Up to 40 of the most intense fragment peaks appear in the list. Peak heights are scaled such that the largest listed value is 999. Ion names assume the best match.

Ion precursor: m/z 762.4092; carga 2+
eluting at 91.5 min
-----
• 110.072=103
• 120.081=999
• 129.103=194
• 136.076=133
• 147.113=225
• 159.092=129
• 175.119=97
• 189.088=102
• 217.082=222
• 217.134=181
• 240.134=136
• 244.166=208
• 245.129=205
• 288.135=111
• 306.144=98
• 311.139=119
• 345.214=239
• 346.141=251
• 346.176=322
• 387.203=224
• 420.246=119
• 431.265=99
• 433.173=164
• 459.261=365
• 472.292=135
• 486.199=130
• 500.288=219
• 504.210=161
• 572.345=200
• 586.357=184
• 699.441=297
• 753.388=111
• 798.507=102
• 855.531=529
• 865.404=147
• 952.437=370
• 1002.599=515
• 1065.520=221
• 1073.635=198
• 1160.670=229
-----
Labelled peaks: 147.11: y1+; 244.17: y2+; 345.21: y3+; 586.36: y5+; 699.44: y6+; 798.51: y7+; 855.53: y8+; 1002.60: y9+; 1073.64: y10+; 1160.67: y11+; 217.08: b2+; 129.10: y1-H2O+; 346.14: b3-H2O+; 433.17: b4-H2O+; 504.21: b5-H2O+; 189.09: a2+; 288.14: internal-FSA-H2O; 306.14: internal-FSA; 120.08: imm. F
Putative peptide: DTFSAFGVILQTPK (prob. 99%)
Mods: none; Chemical formula: C71H110N16O21; Explained intensity: 57%; Bonds covered: 11 of 13; Protein: Splicing factor 3B subunit 4 (SF3B4, Q15427); Residues: 118-131; Measured neutral mass: 1522.804 Da

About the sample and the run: The sample was obtained from Homo sapiens. Recorded for this sample: material: kidney tissue; method: LC-MS/MS, Q Exactive HF. Ion dissociation was performed by HCD.